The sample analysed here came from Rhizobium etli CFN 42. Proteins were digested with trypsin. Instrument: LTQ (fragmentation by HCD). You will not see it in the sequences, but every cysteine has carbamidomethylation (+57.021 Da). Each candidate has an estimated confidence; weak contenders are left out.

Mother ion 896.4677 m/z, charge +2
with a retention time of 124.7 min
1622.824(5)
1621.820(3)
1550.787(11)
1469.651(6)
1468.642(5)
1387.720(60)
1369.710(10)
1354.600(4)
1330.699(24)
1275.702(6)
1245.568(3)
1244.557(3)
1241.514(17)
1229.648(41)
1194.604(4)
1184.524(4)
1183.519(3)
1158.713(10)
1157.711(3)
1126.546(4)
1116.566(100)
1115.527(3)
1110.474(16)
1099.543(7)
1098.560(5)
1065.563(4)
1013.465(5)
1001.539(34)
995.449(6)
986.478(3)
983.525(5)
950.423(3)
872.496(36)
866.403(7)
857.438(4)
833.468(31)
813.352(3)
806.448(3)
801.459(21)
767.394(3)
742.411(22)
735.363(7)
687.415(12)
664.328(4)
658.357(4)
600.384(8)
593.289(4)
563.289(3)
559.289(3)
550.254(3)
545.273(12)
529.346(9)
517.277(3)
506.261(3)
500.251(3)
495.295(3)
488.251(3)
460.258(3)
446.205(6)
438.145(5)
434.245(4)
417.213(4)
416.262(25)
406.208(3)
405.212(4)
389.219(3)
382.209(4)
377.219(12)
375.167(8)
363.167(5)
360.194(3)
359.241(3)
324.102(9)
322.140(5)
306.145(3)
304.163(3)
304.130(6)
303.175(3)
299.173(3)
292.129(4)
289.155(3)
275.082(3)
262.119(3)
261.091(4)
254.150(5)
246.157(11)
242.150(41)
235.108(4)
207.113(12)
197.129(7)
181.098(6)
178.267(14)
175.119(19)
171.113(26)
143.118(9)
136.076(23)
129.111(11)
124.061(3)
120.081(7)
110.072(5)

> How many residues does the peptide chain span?
18 amino acid residues.

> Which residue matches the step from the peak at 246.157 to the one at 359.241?
The residue matching the gap of 113.084 is leucine or isoleucine (L/I), residue mass 113.084.

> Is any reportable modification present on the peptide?
No, none to report.

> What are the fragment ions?
136.076 [imm Y] | 143.118 [a2] | 171.113 [b2] | 175.119 [y1] | 207.113 [int(AY-CO)] | 235.108 [int(AY)] | 242.150 [b3] | 246.157 [y2] | 292.129 [int(AYG)] | 304.130 [int(YGT-H2O)] | 306.145 [int(AAY)] | 322.140 [int(YGT)] | 359.241 [y3] | 363.167 [int(AAYG)] | 377.219 [a4] | 405.212 [b4] | 416.262 [y4] | 529.346 [y5] | 545.273 [b6-H2O] | 563.289 [b6] | 600.384 [y6] | 658.357 [b7-H2O] | 687.415 [y7] | 801.459 [y8] | 872.496 [y9] | 983.525 [y10-H2O] | 1001.539 [y10] | 1098.560 [y11-H2O] | 1099.543 [y11-NH3] | 1116.566 [y11] | 1229.648 [y12] | 1245.568 [b13-H2O] | 1330.699 [y13] | 1369.710 [y14-H2O] | 1387.720 [y14] | 1550.787 [y15] | 1621.820 [y16] | 1622.824 [y16 isotope]

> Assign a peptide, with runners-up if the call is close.
VAAYGTIDEANSAIGLAR (prob. 99%)

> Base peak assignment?
The peak at m/z 1116.566 belongs to y11, i.e. the last 11 residues (DEANSAIGLAR), charge 1+.

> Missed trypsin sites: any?
There are none.

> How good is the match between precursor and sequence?
Theoretical m/z = 896.4654, thus error = +2.5 ppm.